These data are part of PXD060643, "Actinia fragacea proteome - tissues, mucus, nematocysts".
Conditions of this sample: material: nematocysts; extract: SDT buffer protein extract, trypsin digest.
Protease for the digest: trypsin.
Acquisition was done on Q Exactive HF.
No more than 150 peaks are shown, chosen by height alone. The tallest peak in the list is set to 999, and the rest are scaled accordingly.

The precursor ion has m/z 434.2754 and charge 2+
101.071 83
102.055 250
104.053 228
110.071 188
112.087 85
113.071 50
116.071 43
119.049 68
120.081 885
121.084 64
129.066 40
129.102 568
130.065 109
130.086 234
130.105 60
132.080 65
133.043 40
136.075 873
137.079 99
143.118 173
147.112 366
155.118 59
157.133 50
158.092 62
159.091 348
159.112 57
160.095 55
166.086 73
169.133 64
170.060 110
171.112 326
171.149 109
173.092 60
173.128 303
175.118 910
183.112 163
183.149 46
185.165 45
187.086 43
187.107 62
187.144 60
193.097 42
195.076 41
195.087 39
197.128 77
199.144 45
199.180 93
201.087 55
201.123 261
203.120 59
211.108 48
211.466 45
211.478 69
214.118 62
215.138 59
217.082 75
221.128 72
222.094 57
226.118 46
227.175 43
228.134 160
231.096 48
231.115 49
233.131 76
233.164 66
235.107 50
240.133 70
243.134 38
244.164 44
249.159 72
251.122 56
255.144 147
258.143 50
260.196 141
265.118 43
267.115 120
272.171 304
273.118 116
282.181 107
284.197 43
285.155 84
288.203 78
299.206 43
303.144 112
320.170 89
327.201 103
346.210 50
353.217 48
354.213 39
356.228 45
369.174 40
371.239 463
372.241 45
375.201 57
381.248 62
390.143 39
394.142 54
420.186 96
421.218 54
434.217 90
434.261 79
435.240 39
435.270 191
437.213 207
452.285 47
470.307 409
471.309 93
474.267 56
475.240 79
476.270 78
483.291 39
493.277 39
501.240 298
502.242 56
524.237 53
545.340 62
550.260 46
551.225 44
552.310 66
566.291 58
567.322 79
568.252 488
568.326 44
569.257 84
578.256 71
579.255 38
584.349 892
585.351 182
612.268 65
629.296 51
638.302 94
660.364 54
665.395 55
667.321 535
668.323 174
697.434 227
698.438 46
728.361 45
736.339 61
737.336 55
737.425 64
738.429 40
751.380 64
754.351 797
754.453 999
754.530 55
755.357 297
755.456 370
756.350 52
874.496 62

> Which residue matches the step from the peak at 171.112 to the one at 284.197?
Between the peaks lies a gap of 113.085, matching leucine or isoleucine (L/I), for which the residue mass is 113.084.

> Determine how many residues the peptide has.
Number of residues: 8.

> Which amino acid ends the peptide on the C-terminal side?
Arginine, symbol R.

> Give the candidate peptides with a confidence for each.
  IGLNVVPR (99%)

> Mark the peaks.
175.118 y(1) | 272.171 y(2) | 371.239 y(3) | 470.307 y(4) | 584.349 y(5) | 697.434 y(6) | 754.453 y(7) | 171.112 b(2) | 284.197 b(3) | 158.092 y(1)-NH3 | 255.144 y(2)-NH3 | 354.213 y(3)-NH3 | 567.322 y(5)-NH3 | 737.425 y(7)-NH3 | 143.118 a(2) | 285.155 internal-GLN | 327.201 internal-LNV | 112.087 R-NH3 immonium | 372.241 y(3) M+1 | 471.309 y(4) M+1 | 568.326 y(5)-NH3 M+1 | 585.351 y(5) M+1 | 698.438 y(6) M+1 | 738.429 y(7)-NH3 M+1 | 755.456 y(7) M+1

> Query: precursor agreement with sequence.
Calculated m/z 434.2742 implies an error of +2.8 ppm.